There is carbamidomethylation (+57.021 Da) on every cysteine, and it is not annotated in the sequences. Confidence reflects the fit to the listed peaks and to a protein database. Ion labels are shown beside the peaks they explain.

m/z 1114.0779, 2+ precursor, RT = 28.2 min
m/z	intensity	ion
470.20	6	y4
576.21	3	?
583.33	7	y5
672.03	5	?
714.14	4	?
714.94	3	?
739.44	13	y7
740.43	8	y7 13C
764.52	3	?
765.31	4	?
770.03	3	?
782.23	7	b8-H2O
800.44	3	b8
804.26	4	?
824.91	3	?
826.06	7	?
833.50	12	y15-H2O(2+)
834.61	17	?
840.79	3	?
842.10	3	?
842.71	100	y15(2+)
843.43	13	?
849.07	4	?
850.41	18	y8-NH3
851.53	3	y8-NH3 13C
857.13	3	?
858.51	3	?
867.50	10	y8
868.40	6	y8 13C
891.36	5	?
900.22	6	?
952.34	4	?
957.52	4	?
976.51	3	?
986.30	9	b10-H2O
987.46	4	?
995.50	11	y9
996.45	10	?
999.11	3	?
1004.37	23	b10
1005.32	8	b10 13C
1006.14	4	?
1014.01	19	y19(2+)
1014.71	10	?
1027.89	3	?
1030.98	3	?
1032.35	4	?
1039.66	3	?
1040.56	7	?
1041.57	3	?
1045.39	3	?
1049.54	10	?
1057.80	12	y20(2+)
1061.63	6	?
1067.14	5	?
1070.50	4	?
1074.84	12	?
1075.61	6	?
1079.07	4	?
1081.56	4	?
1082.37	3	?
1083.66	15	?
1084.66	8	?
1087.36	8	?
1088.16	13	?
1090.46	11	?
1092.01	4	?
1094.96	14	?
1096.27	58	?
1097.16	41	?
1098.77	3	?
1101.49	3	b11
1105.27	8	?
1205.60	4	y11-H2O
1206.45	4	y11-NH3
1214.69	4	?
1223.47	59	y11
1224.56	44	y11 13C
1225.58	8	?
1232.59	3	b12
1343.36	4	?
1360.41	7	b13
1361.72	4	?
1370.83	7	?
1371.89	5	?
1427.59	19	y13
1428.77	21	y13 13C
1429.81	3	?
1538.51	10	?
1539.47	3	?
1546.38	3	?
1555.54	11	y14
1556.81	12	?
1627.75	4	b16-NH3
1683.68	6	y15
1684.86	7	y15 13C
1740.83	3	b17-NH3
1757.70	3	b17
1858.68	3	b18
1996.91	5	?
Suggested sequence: ISGGNDKQGFPMKQGVLTHGR - 0.99
Elemental formula: C95H155N31O29S; Precursor error: +3.8 ppm; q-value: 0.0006; Taxon: Homo sapiens; Measured neutral mass: 2226.141 Da; Order taken from the database: G3-D6, G9-F10, G15-V16, H19-R21

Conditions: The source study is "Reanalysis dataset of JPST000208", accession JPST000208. Sample origin: Homo sapiens. Conditions of this sample: material: cultured cells; health: colorectal cancer; mixed cell lines: SW480 (non-metastatic) and SW620 (metastatic). The digesting enzyme was trypsin. Acquisition was done on LTQ Orbitrap Velos. Low-resolution MS/MS; allow 0.5 m/z on fragment masses.